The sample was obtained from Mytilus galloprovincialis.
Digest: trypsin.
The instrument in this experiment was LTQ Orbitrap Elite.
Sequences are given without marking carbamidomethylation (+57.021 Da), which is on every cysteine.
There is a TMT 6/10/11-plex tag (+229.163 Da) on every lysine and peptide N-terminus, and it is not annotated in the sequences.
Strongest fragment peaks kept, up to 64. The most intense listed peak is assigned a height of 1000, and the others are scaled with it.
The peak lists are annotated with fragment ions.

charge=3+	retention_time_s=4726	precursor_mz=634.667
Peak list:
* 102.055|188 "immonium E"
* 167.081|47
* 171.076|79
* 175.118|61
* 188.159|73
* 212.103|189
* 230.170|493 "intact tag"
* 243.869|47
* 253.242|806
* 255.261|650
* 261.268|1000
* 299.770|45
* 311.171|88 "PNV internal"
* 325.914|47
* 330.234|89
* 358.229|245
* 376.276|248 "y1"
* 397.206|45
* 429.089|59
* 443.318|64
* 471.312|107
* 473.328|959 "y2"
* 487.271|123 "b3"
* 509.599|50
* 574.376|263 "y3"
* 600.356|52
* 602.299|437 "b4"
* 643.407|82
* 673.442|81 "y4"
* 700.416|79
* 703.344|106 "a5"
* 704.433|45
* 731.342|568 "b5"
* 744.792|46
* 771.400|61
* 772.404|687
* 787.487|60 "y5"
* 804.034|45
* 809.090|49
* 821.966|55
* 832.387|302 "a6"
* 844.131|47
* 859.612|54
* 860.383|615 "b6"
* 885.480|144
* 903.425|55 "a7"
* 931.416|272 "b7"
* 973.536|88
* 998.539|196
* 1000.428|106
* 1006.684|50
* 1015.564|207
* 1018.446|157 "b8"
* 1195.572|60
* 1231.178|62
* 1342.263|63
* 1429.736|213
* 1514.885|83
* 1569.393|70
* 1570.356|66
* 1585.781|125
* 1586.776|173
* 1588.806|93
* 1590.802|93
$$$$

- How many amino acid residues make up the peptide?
  Residues: 14.

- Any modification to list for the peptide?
  No, nothing to report.

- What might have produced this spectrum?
  AADDEEASPNVTPK - firm